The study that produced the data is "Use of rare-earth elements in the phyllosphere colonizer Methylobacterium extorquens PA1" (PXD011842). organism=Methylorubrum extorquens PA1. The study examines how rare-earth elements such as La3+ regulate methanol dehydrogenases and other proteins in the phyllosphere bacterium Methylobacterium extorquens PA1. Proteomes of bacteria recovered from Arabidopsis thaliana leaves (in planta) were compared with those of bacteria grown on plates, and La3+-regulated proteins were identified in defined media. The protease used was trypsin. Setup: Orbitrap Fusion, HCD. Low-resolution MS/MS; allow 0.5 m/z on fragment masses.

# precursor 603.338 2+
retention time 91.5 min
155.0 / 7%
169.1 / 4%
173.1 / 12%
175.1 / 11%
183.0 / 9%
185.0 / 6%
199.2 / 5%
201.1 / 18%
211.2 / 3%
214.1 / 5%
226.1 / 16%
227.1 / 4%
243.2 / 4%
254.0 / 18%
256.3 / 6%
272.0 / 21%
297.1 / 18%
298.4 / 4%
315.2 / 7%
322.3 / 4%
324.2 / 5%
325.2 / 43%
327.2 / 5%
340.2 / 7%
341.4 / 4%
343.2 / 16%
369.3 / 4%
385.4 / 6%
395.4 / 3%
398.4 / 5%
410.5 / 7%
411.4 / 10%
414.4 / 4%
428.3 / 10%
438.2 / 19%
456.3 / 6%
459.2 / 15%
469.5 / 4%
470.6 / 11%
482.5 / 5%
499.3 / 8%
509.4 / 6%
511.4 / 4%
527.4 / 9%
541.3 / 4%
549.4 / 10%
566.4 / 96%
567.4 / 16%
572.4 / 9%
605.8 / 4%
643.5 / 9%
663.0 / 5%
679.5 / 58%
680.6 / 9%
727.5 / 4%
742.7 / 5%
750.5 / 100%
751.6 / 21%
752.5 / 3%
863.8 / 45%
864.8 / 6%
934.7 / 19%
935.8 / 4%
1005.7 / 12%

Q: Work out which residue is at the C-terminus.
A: Arginine [R].

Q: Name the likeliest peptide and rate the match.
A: EAAALALPFFR
ID confidence: 0.99

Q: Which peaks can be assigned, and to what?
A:
y6	750.5
y4	566.4
y5	679.5
y7	863.8
b4-H2O	325.2
y6 iso1	751.6
b5-H2O	438.2
y8	934.7
b2	201.1
b4	343.2
y4 iso1	567.4
a2	173.1
y9	1005.7
y4-NH3	549.4
y5 iso1	680.6
b6	527.4
y5++	340.2
a4	315.2
b5	456.3
y7 iso1	864.8
b6-H2O	509.4
y2	322.3
y8 iso1	935.8

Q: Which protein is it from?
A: Putative inositol monophosphatase family protein (TK0001_5316, A0A2N9AX37), residues 41 to 51 (not unique: other genes encoding it, 2).

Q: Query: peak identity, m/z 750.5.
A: It is y6 at m/z 750.5: the last 6 residues (ALPFFR), charge 1+.

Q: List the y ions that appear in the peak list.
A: y2, y4, y5, y6, y7, y8 and y9.

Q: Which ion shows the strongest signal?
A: That's y6 at m/z 750.5, in other words the last 6 residues (ALPFFR), charge 1+.